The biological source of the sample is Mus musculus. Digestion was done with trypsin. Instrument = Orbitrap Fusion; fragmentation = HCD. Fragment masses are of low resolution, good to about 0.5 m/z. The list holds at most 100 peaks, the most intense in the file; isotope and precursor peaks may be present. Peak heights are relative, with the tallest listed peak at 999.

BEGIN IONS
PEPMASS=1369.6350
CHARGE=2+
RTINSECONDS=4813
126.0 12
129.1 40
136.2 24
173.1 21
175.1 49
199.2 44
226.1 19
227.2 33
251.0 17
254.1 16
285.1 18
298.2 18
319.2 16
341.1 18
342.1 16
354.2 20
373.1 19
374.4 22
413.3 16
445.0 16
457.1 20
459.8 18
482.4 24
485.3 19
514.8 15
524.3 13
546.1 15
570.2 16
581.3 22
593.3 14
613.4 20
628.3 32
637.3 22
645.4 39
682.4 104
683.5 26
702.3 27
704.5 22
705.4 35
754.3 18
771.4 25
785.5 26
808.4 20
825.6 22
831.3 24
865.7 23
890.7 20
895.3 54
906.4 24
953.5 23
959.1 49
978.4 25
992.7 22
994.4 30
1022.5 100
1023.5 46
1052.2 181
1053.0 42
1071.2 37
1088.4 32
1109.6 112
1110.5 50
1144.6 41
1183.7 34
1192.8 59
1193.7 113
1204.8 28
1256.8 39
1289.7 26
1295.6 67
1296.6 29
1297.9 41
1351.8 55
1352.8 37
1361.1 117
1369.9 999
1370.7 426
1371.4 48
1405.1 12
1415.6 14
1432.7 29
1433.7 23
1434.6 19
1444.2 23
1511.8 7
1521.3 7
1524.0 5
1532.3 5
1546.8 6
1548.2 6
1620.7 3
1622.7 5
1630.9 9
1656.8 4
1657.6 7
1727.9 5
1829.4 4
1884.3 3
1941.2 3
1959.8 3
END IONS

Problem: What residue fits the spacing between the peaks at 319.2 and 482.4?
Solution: Between the peaks lies a gap of 163.2, matching tyrosine (Y), for which the residue mass is 163.1.

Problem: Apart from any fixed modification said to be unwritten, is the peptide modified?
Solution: The answer is no.

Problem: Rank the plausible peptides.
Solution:
* LIFFDGEEAFHHWSPQDSLYGSR - 0.99

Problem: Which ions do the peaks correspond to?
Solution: 175.1 y1 | 319.2 y3 | 482.4 y4 | 682.4 y6 | 1109.6 y10 | 1295.6 y11 | 1432.7 y12 | 785.5 y13^2 | 959.1 y16^2 | 1052.2 y18^2 | 1256.8 y21^2 | 227.2 b2 | 374.4 b3 | 199.2 a2 | 1022.5 y9 or b9 | 136.2 Y immonium | 683.5 y6 M+1 | 1110.5 y10 M+1 | 1296.6 y11 M+1 | 1433.7 y12 M+1

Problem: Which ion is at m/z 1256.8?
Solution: m/z 1256.8, ion y21^2, the last 21 residues (FFDGEEAFHHWSPQDSLYGSR), charge 2+.

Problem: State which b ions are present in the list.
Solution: b2 and b3.

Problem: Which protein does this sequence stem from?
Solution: Glutaminyl-peptide cyclotransferase (Qpct, Q9CYK2), residues 196 to 218.

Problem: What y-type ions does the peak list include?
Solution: y1, y3, y4, y6, y10, y11, y12, y13, y16, y18 and y21.